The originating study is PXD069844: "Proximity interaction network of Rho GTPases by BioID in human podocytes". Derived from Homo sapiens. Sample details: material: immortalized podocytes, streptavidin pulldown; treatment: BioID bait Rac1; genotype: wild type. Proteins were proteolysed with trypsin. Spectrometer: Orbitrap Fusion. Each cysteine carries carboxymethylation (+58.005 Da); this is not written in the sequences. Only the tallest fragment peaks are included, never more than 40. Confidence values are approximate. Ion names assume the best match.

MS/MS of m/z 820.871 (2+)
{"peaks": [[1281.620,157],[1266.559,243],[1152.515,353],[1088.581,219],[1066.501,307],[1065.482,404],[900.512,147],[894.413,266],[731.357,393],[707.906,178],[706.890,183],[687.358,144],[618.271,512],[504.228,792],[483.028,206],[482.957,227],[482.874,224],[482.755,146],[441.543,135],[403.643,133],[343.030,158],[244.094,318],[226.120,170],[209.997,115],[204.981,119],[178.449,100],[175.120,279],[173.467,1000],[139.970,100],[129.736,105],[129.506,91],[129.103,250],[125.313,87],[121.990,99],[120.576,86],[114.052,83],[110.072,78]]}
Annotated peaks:
175.12 → y1
504.23 → y4
618.27 → y5
731.36 → y6
894.41 → y7
1065.48 → y9
1152.52 → y10
1266.56 → y11
244.09 → b3-H2O
Peptide candidates:
* SSSLNSGNYLNPACR 0.99
Modifications: only the fixed ones; Monoisotopic mass: 1639.7260 Da; Bond coverage: 8 of 14; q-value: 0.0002; Neutral mass: 1639.727 Da; Order taken from the database: S1-L4, G7-N8, P12-C14